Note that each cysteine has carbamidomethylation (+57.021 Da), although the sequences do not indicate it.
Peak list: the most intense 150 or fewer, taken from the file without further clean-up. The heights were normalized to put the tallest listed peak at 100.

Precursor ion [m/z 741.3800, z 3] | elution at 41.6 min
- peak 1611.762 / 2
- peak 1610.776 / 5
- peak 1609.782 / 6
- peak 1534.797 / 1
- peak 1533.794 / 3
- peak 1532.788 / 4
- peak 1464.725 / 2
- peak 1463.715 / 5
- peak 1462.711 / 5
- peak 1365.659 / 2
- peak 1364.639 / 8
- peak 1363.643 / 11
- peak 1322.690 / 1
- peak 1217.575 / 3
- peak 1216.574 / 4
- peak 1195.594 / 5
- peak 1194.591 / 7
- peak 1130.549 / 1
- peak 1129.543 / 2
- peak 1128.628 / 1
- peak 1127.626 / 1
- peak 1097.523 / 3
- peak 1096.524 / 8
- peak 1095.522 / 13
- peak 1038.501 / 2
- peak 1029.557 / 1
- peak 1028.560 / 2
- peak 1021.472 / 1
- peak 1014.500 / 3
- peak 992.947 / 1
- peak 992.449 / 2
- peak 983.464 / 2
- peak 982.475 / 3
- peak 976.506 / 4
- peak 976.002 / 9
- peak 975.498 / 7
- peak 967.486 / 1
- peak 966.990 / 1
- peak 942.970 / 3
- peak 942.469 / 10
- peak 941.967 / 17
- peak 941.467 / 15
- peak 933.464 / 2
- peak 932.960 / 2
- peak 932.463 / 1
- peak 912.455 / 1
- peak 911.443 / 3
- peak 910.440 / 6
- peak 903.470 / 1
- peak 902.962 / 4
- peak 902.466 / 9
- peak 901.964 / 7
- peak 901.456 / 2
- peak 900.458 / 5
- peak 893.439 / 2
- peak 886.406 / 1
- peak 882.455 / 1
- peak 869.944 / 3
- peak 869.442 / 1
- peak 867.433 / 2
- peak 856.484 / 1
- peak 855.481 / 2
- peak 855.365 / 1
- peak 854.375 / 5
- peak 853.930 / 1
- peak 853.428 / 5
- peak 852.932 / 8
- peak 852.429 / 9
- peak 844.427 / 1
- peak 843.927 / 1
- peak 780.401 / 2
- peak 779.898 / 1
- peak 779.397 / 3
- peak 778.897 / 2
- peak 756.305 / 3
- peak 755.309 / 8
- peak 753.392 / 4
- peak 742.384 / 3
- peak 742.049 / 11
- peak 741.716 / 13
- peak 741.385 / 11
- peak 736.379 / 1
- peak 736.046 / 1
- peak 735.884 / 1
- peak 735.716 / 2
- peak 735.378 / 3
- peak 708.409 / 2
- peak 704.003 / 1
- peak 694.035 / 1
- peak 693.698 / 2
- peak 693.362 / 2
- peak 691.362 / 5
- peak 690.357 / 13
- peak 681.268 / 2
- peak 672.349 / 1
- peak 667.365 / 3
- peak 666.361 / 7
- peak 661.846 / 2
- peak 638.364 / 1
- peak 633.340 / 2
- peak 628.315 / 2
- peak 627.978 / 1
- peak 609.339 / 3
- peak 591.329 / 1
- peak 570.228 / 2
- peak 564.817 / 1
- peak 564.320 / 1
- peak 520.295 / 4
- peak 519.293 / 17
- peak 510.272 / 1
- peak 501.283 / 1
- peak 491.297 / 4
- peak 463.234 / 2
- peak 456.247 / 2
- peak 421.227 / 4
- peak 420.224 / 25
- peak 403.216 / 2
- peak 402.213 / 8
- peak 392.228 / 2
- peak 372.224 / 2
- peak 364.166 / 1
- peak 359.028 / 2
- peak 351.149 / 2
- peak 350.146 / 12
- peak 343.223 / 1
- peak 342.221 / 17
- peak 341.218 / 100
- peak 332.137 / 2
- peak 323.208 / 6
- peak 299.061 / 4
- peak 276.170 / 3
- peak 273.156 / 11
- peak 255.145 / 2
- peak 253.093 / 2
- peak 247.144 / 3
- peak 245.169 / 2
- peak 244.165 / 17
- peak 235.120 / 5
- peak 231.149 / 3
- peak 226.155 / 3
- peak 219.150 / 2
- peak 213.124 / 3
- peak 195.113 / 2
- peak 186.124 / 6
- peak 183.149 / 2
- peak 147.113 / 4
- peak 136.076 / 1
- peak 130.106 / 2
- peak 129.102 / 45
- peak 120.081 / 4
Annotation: 147.113: y1 +K; 244.165: y2 +P; 341.218: y3 +P; 456.247: y4 +D; 690.357: y6 +PH; 910.440: y8 +GY; 1038.501: y9 +Q; 1095.522: y10 +G; 1194.591: y11 +V; 1322.690: y12 +K; 661.846: y12^2; 735.378: y13^2 +F; 778.897: y14^2 +S; 852.429: y15^2 +F; 901.964: y16^2 +V; 975.498: y17^2 +F; 693.362: y18^3 +K; 273.156: b3 +SGK; 420.224: b4 +F; 519.293: b5 +V; 666.361: b6 +F; 753.392: b7 +S; 900.458: b8 +F; 1028.560: b9 +K; 1127.626: b10 +V; 564.320: b10^2; 1532.788: b14; 941.467: b17^2 +PHD; 129.102: y1-H2O; 226.155: y2-H2O; 323.208: y3-H2O; 672.349: y6-H2O; 1021.472: y9-NH3; 966.990: y17-NH3^2; 255.145: b3-H2O; 402.213: b4-H2O; 501.283: b5-H2O; 882.455: b8-H2O; 932.463: b17-H2O^2; 932.960: b17-NH3^2; 392.228: a4; 491.297: a5; 638.364: a6; 741.385: prec^3; 186.124: internal-GK; 195.113: internal-PP; 219.150: internal-FV-CO; 235.120: internal-PH; 247.144: internal-FV; 253.093: internal-HD; 276.170: internal-KF; 350.146: internal-PHD; 510.272: internal-FSFK; 120.081: imm F; 136.076: imm Y; 130.106: y1-H2O isotope; 245.169: y2 isotope; 342.221: y3 isotope; 343.223: y3 2nd isotope; 351.149: internal-PHD isotope; 403.216: b4-H2O isotope; 421.227: b4 isotope; 520.295: b5 isotope; 564.817: b10^2 isotope; 667.365: b6 isotope; 691.362: y6 isotope; 693.698: y18^3 isotope; 694.035: y18^3 2nd isotope; 735.884: y13^2 isotope; 736.379: y13^2 2nd isotope; 741.716: prec^3 isotope; 742.049: prec^3 2nd isotope; 742.384: prec^3 3rd isotope; 779.397: y14^2 isotope; 779.898: y14^2 2nd isotope; 780.401: y14^2 3rd isotope; 852.932: y15^2 isotope; 853.428: y15^2 2nd isotope; 853.930: y15^2 3rd isotope; 901.456: b8 isotope; 902.466: y16^2 isotope; 902.962: y16^2 2nd isotope; 903.470: y16^2 3rd isotope; 911.443: y8 isotope; 933.464: b17-NH3^2 isotope; 941.967: b17^2 isotope; 942.469: b17^2 2nd isotope; 942.970: b17^2 3rd isotope; 967.486: y17-NH3^2 isotope; 976.002: y17^2 isotope; 976.506: y17^2 2nd isotope; 1029.557: b9 isotope; 1096.524: y10 isotope; 1097.523: y10 2nd isotope; 1128.628: b10 isotope; 1195.594: y11 isotope; 1533.794: b14 isotope; 1534.797: b14 2nd isotope
Best hit: SGKFVFSFKVGQGYPHDPPK (prob. 90%)
PTMs: none | Elemental formula: C106H152N26O27 | Error: -6.2 ppm | Intensity explained: 81% | Stretches of unproven order: S1-G2, G13-Y14, P15-H16

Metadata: The sample derives from Homo sapiens. Proteins were proteolysed with trypsin. The technique used to fragment the peptides was HCD.